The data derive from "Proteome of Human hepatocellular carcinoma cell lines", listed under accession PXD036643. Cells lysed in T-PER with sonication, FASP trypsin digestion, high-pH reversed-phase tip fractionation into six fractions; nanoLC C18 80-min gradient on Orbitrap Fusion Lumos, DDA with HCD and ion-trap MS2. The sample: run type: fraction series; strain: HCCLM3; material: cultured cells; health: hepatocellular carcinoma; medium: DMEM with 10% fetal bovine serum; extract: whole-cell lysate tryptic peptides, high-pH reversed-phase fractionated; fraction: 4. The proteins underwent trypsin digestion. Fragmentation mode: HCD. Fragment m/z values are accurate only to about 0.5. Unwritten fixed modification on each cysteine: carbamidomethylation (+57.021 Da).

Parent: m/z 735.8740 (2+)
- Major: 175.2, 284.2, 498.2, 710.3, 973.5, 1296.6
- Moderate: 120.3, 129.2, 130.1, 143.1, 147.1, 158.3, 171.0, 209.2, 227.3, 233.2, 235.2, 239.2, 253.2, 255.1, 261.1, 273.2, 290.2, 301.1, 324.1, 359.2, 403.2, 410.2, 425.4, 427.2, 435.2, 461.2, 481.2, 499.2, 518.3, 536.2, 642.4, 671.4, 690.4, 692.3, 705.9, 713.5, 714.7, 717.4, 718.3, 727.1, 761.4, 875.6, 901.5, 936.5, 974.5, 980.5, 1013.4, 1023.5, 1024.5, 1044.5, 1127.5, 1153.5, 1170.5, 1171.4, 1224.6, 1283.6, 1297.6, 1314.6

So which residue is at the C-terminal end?
That is arginine (R).

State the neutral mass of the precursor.
1469.733 Da, found by subtracting 1.00728 from the m/z and multiplying the difference by 2.

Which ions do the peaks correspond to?
ion	m/z
y1	175.2
y4	498.2
b9	973.5
b12	1296.6
y6	710.3
b3	284.2
prec-H2O 2+	727.1
y9-NH3	1023.5
a2	143.1
b2	171.0
y10-NH3	1170.5
b7	761.4
b9 M+1	974.5
b10	1044.5
b12 M+1	1297.6
y8-NH3	936.5
y2	290.2
y4 M+1	499.2
a11	1153.5
y3-NH3	410.2
y10-NH3 M+1	1171.4
y9-NH3 M+1	1024.5
b5	518.3
a4	403.2
y4-NH3	481.2
y11-NH3	1283.6
y2-NH3	273.2
y6-H2O	692.3
y3	427.2

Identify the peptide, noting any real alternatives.
1) GLLFSSRPDAHDR (very strong)